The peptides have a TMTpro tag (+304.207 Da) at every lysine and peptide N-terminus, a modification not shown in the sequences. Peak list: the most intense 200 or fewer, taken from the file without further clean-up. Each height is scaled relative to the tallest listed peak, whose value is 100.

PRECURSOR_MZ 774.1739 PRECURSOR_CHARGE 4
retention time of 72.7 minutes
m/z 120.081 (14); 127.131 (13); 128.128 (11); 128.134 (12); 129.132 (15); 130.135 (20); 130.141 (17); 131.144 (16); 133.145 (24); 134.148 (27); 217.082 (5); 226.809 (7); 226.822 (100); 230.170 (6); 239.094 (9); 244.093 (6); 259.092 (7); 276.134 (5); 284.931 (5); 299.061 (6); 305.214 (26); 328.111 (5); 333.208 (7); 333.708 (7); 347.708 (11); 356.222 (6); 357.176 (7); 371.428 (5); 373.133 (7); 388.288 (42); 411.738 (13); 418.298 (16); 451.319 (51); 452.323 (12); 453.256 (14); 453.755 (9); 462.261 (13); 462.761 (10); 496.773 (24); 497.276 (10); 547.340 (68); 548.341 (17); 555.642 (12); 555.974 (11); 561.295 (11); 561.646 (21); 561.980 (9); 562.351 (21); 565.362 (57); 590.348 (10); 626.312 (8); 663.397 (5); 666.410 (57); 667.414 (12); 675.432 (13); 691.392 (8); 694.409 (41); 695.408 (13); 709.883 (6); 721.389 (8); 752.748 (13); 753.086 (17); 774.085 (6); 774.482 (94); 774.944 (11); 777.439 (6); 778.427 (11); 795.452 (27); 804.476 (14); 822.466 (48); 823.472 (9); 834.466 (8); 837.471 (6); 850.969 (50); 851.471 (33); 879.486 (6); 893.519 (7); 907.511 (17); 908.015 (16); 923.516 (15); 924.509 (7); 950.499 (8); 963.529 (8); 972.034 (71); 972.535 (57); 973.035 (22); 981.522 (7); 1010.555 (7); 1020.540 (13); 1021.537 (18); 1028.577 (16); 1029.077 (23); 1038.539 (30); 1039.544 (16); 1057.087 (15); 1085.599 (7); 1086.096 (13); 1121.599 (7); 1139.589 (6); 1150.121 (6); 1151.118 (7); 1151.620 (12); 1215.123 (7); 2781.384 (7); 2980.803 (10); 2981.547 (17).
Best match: LEFQTSEEKLEIGGEETNK, 99%
PTMs: only the fixed ones; Chemical formula: C117[13C]21H224N26[15N]6O46; Bonds covered: 17 of 18; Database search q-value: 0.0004; From protein: Porin (Bd0459, Q6MQK7); Species: Bdellovibrio bacteriovorus; Observed mass: 3092.666 Da
Fragment annotation: 120.081: F immonium, 127.131: reporter, 128.128: reporter, 128.134: reporter, 129.132: reporter, 130.135: reporter, 130.141: reporter, 131.144: reporter, 133.145: reporter, 134.148: reporter, 217.082: int. SE, 244.093: int. GGE, 259.092: int. EE, 276.134: int. FQ, 305.214: tag ion, 333.708: y3^2, 357.176: int. EIGG, 373.133: int. GGEE, 418.298: b1, 451.319: y1, 452.323: y1 13C, 547.340: b2, 548.341: b2 13C, 562.351: int. EK, 565.362: y2, 666.410: y3, 667.414: y3 13C, 675.432: int. EKL, 691.392: int. EEK, 694.409: b3, 695.408: b3 13C, 777.439: y4-18, 778.427: y4-17, 795.452: y4, 804.476: int. EEKL, 822.466: b4, 823.472: b4 13C, 850.969: b9^2, 851.471: b9^2 13C, 907.511: b10^2, 908.015: b10^2 13C, 923.516: b5, 963.529: b11-17^2, 972.034: b11^2, 972.535: b11^2 13C, 973.035: b11^2 13C2, 981.522: y6, 1010.555: b6, 1028.577: b12^2, 1029.077: b12^2 13C, 1038.539: y7, 1039.544: y7 13C, 1057.087: b13^2, 1085.599: b14^2, 1086.096: y14^2, 1139.589: b7, 1150.121: b15^2, 1151.620: y8

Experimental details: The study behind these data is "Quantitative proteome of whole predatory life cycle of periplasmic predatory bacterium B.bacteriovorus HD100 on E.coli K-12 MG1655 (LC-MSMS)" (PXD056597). Sample source (organism): Bdellovibrio bacteriovorus HD100. Recorded for this sample: strain: HD100 and K-12 MG1655; material: cell pellet; genotype: wild type; medium: Ca/HEPES buffer. Protease for the digest: trypsin. Analysis was carried out on Orbitrap Fusion Lumos.